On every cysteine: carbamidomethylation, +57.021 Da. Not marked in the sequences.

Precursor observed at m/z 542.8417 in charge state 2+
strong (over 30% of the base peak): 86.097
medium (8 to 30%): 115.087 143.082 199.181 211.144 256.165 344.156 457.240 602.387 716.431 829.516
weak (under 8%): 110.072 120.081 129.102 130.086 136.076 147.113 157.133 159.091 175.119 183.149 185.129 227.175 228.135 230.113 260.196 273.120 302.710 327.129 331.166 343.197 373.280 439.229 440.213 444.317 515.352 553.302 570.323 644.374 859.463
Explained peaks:
ion	m/z
y1	147.11
y2	260.20
y3	373.28
y4	444.32
y5	515.35
y6	602.39
y7	716.43
y8	829.52
b2	143.08
b3	256.17
b6	570.32
y1-H2O	129.10
y1-NH3	130.09
b6-NH3	553.30
a2	115.09
internal AI-CO	157.13
internal AI	185.13
internal II-CO	199.18
internal II	227.18
internal IN	228.14
internal SAA	230.11
internal NSA	273.12
internal SAAL	343.20
internal NSAA	344.16
imm(L/I)	86.10
Top hit: AAIINSAALLK
P(correct): 0.99
Monoisotopic mass: 1083.6652 Da | Mass error: +3.4 ppm | Intensity explained: 82% | Bond coverage: 9 of 10 | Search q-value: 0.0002 | Residues whose order the peaks leave open: none

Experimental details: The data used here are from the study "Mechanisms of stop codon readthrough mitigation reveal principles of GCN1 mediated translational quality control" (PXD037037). Species in the dataset: Caenorhabditis elegans and Homo sapiens. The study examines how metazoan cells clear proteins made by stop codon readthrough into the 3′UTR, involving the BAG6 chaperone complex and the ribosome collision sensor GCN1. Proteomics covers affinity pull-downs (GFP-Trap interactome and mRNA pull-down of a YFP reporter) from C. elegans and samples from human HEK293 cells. Protease used: trypsin. Instrument and fragmentation method: Q Exactive HF, HCD.